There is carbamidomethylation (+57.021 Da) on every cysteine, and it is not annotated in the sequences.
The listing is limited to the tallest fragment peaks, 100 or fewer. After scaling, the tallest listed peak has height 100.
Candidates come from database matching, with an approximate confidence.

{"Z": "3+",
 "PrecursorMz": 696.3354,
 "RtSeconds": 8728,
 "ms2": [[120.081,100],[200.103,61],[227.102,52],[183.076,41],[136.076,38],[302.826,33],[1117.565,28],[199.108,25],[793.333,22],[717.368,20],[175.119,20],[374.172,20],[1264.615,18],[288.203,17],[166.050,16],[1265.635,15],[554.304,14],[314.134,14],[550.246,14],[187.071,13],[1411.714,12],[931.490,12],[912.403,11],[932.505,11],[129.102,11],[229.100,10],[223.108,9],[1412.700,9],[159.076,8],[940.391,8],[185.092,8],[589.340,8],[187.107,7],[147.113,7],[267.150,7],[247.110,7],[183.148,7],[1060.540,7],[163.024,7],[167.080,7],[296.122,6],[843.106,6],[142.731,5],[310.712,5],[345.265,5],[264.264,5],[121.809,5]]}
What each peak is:
m/z 175.119: y1
m/z 288.203: y2
m/z 554.304: y4
m/z 717.368: y5
m/z 931.490: y7
m/z 1060.540: y8
m/z 1117.565: y9
m/z 200.103: b2
m/z 183.076: b2-NH3
m/z 159.076: internal-GE-CO
m/z 167.080: internal-SP-H2O
m/z 185.092: internal-SP
m/z 187.071: internal-GE
m/z 199.108: internal-PE-CO
m/z 227.102: internal-PE
m/z 296.122: internal-SPE-H2O
m/z 314.134: internal-SPE
m/z 374.172: internal-PEF
m/z 120.081: imm(F)
m/z 136.076: imm(Y)
Match: AQYSPEFFGETLYHELR (0.99)
Modified residues: none; Formula: C97H135N23O29; Theoretical neutral mass: 2085.9796 Da; Error: +2.3 ppm; Backbone bonds with an ion: 8 of 16; Measured neutral mass: 2085.984 Da; Order not shown by the fragments: A1-Q2, Y3-F8, T11-L12, H14-E15

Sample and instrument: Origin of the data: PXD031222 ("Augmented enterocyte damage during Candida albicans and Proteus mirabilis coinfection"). Species in the dataset: Candida albicans and Proteus mirabilis HI4320. Experimental condition: strain: HI4320; medium: KBM cell culture medium; treatment: none (unconditioned medium); time: 5 h. Cleavage enzyme: trypsin. The instrument used was Q Exactive HF.